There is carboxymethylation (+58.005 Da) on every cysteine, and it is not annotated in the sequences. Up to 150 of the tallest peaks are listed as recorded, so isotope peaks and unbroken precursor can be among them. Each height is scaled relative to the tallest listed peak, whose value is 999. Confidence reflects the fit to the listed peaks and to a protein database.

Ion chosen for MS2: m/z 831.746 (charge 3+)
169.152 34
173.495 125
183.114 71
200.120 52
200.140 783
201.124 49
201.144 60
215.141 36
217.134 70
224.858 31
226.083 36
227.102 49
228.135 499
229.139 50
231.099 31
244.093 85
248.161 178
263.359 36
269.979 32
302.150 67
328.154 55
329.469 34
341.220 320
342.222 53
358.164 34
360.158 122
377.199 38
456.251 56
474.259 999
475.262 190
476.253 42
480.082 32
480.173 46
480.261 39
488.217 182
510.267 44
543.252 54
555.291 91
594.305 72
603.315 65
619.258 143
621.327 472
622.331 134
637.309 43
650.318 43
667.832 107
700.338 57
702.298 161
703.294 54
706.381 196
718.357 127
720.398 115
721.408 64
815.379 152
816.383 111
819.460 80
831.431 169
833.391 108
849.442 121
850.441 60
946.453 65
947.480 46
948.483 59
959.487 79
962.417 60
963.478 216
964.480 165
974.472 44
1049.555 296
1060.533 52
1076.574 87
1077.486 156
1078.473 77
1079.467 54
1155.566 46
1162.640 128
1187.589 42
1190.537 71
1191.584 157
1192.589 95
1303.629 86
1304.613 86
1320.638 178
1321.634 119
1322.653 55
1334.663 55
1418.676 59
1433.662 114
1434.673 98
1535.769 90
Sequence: NIIPFDQMTIEDLNEVFPETK
Confidence: 0.99
Elemental formula: C112H173N25O37S | Intensity explained: 59% | Observed mass: 2492.216 Da | Order taken from the database: N1-I2, P4-T9, T20-K21
Peak identities: 248.161 is y2; 377.199 is y3; 474.259 is y4; 621.327 is y5; 720.398 is y6; 849.442 is y7; 963.478 is y8; 1076.574 is y9; 1191.584 is y10; 1320.638 is y11; 228.135 is b2; 341.220 is b3; 1060.533 is b9; 456.251 is y4-H2O; 603.315 is y5-H2O; 946.453 is y8-NH3; 1303.629 is y11-NH3; 200.140 is a2; 215.141 is int(TI); 227.102 is int(PE); 231.099 is int(ET); 244.093 is int(DQ); 328.154 is int(PET); 358.164 is int(IED); 360.158 is int(PFD); 488.217 is int(PFDQ); 619.258 is int(PFDQM); 201.144 is a2 isotope; 229.139 is b2 isotope; 342.222 is b3 isotope; 475.262 is y4 isotope; 622.331 is y5 isotope; 850.441 is y7 isotope; 964.480 is y8 isotope; 1192.589 is y10 isotope; 1321.634 is y11 isotope

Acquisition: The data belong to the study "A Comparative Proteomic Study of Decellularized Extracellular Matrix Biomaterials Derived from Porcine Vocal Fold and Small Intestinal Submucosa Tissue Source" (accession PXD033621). The sample originates from Sus scrofa. The study compares the proteomes of decellularized extracellular matrix (dECM) biomaterials from two porcine tissue sources. Native vocal fold tissue, vocal fold dECM, and a commercial small intestinal submucosa dECM were each analysed in six runs. Recorded for this sample: material: vocal fold; treatment: decellularized. Peptides were generated by digestion with trypsin. The peptides were measured on Orbitrap Fusion.